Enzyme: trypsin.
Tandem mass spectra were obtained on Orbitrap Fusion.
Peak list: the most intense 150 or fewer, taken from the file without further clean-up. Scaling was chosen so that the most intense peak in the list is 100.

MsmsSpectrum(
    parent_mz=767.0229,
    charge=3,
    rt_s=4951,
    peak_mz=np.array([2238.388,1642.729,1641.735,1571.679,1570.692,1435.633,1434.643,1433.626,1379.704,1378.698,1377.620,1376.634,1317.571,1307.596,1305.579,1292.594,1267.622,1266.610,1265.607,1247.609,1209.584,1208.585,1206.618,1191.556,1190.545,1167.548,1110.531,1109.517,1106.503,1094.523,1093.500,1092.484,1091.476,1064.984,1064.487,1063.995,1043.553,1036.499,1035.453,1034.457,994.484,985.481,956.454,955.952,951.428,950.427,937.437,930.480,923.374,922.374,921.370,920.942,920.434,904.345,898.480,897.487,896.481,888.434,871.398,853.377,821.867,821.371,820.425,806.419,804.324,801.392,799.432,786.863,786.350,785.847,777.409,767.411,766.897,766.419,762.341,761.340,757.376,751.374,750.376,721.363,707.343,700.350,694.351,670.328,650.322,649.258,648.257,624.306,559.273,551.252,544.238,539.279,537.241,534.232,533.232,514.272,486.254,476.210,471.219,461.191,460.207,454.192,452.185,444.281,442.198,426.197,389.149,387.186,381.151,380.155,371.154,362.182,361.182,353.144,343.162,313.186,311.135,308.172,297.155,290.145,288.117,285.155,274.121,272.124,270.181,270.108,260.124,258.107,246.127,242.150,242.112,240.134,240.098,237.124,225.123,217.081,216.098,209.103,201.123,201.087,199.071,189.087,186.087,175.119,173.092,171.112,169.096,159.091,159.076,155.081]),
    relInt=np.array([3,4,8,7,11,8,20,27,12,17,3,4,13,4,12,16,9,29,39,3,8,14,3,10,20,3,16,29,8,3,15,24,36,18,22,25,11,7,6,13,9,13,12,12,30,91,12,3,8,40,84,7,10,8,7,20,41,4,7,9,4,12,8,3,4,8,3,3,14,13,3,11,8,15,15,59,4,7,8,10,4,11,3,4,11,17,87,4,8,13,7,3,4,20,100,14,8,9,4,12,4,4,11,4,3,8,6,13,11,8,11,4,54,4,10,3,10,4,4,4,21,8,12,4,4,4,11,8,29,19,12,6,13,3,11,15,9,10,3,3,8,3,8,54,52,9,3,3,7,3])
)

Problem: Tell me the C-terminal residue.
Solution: Arginine (R).

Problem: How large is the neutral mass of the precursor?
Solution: Evaluating 3 × (m/z − 1.00728) gives 2298.047 Da.

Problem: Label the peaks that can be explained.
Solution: 175.12 (y1+), 290.15 (y2+), 361.18 (y3+), 476.21 (y4+), 533.23 (y5+), 648.26 (y6+), 761.34 (y7+), 921.37 (y8+), 461.19 (y8++), 1034.46 (y9+), 1091.48 (y10+), 1190.55 (y11+), 1305.58 (y12+), 1433.63 (y14+), 1570.69 (y15+), 785.85 (y15++), 1641.74 (y16+), 821.37 (y16++), 920.43 (y18++), 955.95 (y19++), 1064.00 (y21++), 173.09 (b2+), 260.12 (b3+), 460.21 (b5+), 559.27 (b6+), 994.48 (b11+), 1109.52 (b12+), 1208.59 (b13+), 1265.61 (b14+), 1378.70 (b15+), 904.35 (y8-NH3+), 452.19 (y8-H2O++), 537.24 (y10-H2O++), 155.08 (b2-H2O+), 242.11 (b3-H2O+), 371.15 (b4-H2O+), 442.20 (b5-H2O+), 1247.61 (b14-H2O+), 624.31 (b14-H2O++), 159.08 (internal AS), 171.11 (internal AV), 189.09 (internal SE-CO), 199.07 (internal SE-H2O), 201.09 (internal EA), 209.10 (internal AH), 217.08 (internal SE), 246.13 (internal IC[Carbamidomethyl]-CO), 270.11 (internal ASE-H2O), 270.18 (internal AVV), 272.12 (internal DVG), 274.12 (internal IC[Carbamidomethyl]), 288.12 (internal ASE), 308.17 (internal VAH), 343.16 (internal GADV), 381.15 (internal HGAD), 387.19 (internal SEAV), 389.15 (internal C[Carbamidomethyl]LD), 362.18 (y3+ isotope), 534.23 (y5+ isotope), 649.26 (y6+ isotope), 762.34 (y7+ isotope), 786.35 (y15++ isotope), 821.87 (y16++ isotope), 920.94 (y18++ isotope), 922.37 (y8+ isotope), 923.37 (y8+ 2nd isotope), 956.45 (y19++ isotope), 1035.45 (y9+ isotope), 1064.49 (y21++ isotope), 1064.98 (y21++ 2nd isotope), 1092.48 (y10+ isotope), 1191.56 (y11+ isotope), 1209.58 (b13+ isotope), 1266.61 (b14+ isotope), 1267.62 (b14+ 2nd isotope), 1379.70 (b15+ isotope), 1642.73 (y16+ isotope)

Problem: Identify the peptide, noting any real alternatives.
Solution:
* TASEAVVAHGADVGIC[Carbamidomethyl]LDGDADR | 99%

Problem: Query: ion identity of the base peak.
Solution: The peak at m/z 533.232 comes from y5+, that is, the last 5 residues (GDADR), charge 1+.